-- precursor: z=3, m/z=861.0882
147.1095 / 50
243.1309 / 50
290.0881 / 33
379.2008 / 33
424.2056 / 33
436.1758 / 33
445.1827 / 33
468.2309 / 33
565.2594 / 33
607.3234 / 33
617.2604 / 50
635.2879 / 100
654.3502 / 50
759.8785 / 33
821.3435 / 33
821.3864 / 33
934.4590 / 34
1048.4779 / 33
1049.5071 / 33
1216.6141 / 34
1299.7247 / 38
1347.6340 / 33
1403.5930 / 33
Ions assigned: {"y1+": 147.1095, "y6+": 635.2879, "y7+": 821.3864, "y8+": 934.4590, "y9+": 1048.4779, "y12+": 1347.6340, "b2+": 243.1309, "b8++": 468.2309, "b11-H2O+": 1216.6141}
Ranking:
1. ELAQIDQHIADGELNLWQASSDK (highly likely)
Modified residues: none; Mass error: -1.1 ppm; Matched intensity: 44%; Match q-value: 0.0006; From protein: L-glyceraldehyde 3-phosphate reductase (gpr, Q8X529); Residues: 324-346; Protein's organism: Escherichia coli; Order not shown by the fragments: E1-L2, A3-H8, I9-D11, G12-L14, Q18-D22

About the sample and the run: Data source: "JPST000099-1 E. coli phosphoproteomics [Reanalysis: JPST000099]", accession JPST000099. The sample derives from Escherichia coli. Recorded for this sample: extract: phosphopeptide enrichment. Digest: trypsin. Spectra were acquired on TripleTOF 5600.